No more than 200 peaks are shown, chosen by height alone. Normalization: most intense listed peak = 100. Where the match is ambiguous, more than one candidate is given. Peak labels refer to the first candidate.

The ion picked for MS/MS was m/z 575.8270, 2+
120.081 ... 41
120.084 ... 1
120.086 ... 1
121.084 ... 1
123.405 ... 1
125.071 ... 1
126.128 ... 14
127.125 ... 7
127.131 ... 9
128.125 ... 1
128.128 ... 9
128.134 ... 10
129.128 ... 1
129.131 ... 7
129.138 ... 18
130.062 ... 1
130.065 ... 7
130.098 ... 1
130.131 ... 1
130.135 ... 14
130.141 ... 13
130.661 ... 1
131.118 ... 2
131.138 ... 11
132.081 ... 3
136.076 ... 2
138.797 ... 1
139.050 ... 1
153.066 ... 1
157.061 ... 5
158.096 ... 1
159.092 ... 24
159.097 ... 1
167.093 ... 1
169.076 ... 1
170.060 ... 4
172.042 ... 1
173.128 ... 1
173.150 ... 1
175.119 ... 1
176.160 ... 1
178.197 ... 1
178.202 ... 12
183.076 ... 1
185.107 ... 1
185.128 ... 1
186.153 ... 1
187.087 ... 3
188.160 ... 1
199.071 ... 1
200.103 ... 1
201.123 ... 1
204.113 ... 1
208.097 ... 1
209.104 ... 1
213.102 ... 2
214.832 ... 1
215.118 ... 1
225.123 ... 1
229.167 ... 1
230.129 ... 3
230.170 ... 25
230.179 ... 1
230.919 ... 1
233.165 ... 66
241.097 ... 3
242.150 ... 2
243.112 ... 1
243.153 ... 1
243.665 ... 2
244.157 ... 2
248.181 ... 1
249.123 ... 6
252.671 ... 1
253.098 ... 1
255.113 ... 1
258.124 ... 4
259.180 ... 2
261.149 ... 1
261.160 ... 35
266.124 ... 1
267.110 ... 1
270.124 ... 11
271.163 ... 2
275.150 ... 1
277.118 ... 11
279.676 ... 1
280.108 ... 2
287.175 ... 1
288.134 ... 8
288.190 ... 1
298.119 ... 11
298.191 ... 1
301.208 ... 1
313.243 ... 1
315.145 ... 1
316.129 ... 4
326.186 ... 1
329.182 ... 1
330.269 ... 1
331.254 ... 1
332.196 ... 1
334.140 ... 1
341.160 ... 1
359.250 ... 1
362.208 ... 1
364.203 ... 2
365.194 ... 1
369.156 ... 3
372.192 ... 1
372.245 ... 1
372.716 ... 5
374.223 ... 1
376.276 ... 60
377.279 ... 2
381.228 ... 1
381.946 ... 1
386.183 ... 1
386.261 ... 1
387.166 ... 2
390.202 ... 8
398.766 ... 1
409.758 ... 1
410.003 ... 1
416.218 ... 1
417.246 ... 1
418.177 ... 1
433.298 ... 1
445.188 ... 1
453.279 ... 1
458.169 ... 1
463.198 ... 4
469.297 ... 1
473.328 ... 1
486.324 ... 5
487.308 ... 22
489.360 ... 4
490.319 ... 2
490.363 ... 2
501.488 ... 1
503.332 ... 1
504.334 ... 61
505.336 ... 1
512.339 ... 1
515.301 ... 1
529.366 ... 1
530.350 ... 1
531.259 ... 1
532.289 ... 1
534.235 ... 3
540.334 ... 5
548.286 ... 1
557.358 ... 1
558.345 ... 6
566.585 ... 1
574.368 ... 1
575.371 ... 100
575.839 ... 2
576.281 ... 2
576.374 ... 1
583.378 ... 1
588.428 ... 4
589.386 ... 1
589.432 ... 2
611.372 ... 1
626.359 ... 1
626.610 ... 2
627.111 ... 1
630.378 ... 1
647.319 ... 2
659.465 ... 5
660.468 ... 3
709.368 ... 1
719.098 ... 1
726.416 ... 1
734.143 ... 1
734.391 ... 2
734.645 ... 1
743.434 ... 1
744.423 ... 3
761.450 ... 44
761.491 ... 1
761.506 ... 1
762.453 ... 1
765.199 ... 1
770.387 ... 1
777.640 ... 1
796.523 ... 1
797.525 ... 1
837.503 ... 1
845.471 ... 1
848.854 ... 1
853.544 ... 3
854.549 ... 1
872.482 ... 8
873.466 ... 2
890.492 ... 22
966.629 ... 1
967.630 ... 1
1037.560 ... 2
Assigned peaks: 233.165 -> a2+, 504.334 -> y2+, 376.276 -> y1+, 761.450 -> y4+, 120.081 -> immonium F, 261.160 -> b2+, 230.170 -> whole tag, 159.092 -> immonium W, 890.492 -> y5+, 487.308 -> y2-NH3+, 129.138 -> reporter, 130.135 -> reporter, 126.128 -> reporter, 130.141 -> reporter, 277.118 -> internal-FE, 298.119 -> internal-EW-H2O, 131.138 -> reporter, 128.134 -> reporter, 128.128 -> reporter, 127.131 -> reporter, 872.482 -> y5-H2O+, 390.202 -> b3+, 288.134 -> internal-EW-CO, 129.131 -> reporter, 127.125 -> reporter, 558.345 -> y3-NH3+, 249.123 -> internal-FE-CO, 486.324 -> y2-H2O+, 372.716 -> y4-NH3++, 316.129 -> internal-EW, 463.198 -> internal-FEW, 258.124 -> internal-WA, 369.156 -> internal-EWA-H2O, 230.129 -> internal-WA-CO, 744.423 -> y4-NH3+, 534.235 -> internal-FEWA, 387.166 -> internal-EWA, 1037.560 -> y6+, 647.319 -> b5+, 377.279 -> y1+ M+1, 873.466 -> y5-NH3+, 362.208 -> a3+, 200.103 -> internal-AQ, 386.183 -> internal-WAQ, 359.250 -> y1-NH3+, 372.192 -> b3-H2O+, 557.358 -> y3-H2O+, 130.131 -> reporter, 445.188 -> internal-FEW-H2O, 381.228 -> y4++, 505.336 -> y2+ M+1, 128.125 -> reporter, 762.453 -> y4+ M+1, 121.084 -> immonium F M+1, 129.128 -> reporter
Putative peptide: LFEWAQK[TMT6plex] (95%)
Formula: C53[13C]4H84N11[15N]O13
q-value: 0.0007
Protein: Peroxisomal acyl-coenzyme A oxidase 2 (Acox2, Q9QXD1)
Location: 649-655
Neutral mass: 1149.639 Da
Order not shown by the fragments: W4-A5

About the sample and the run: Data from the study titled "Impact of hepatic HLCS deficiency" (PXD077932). The sample comes from Mus musculus. The sample: run type: fraction series; material: liver; genotype: Hlcs floxed; time: 24 h fasted; tmt mix: eGFP-injected control and iCre-injected Hlcs liver knockout; fraction: 7. Digestion was done with trypsin. Data were collected with HCD fragmentation on Orbitrap Fusion Lumos.